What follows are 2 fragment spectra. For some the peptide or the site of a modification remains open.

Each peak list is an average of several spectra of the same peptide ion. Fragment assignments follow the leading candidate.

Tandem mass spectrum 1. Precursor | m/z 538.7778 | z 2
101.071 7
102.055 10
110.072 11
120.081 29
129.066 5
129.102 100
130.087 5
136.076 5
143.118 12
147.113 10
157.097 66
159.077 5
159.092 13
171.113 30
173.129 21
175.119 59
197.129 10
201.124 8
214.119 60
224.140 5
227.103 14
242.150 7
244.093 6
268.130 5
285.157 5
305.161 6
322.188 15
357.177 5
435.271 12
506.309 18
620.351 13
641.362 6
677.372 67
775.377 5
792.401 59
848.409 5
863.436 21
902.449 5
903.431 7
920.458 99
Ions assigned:
- internal-GA-CO, 101.071
- immonium F, 120.081
- internal-GA, 129.066
- a1, 129.102
- b1, 157.097
- y1, 175.119
- b2, 214.119
- internal-GAD, 244.093
- b3, 285.157
- y2-NH3, 305.161
- y2, 322.188
- y3, 435.271
- y4, 506.309
- y5, 620.351
- y6, 677.372
- y7-NH3, 775.377
- y7, 792.401
- y8, 863.436
- y9-NH3, 903.431
- y9, 920.458
Peptide candidates:
1. [+43.0058]-LGADGNALFR | 99%
Calculated mass: 1075.5411 Da | Taxon: Escherichia coli

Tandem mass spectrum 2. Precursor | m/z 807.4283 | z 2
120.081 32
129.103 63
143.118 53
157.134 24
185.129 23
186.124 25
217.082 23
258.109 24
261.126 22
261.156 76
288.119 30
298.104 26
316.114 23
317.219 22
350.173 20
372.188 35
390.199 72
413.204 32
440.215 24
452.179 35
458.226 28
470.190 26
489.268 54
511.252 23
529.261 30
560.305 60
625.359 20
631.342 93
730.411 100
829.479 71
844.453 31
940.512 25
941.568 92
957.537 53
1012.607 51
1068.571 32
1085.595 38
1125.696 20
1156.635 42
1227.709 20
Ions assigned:
- y1-H2O, 129.103
- a2, 143.118
- y2-H2O, 186.124
- internal-TD, 217.082
- internal-DAA, 258.109
- internal-TDA, 288.119
- y3-H2O, 372.188
- y3, 390.199
- b5-H2O, 440.215
- b5, 458.226
- y4, 489.268
- b6-H2O, 511.252
- b6, 529.261
- y5, 560.305
- y6, 631.342
- y7, 730.411
- y8, 829.479
- y9-NH3, 940.512
- y9, 957.537
- y10-NH3, 1068.571
- y10, 1085.595
- y11, 1156.635
Peptide candidates:
1. GLTDAAQQVVAAVE[+57.0215]GK | 60%
2. GLTDAAQQVVAAVEGK[+57.0215] | 35%
Taxon: Escherichia coli

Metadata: The sample is from Escherichia coli. The spectra were recorded with HCD fragmentation.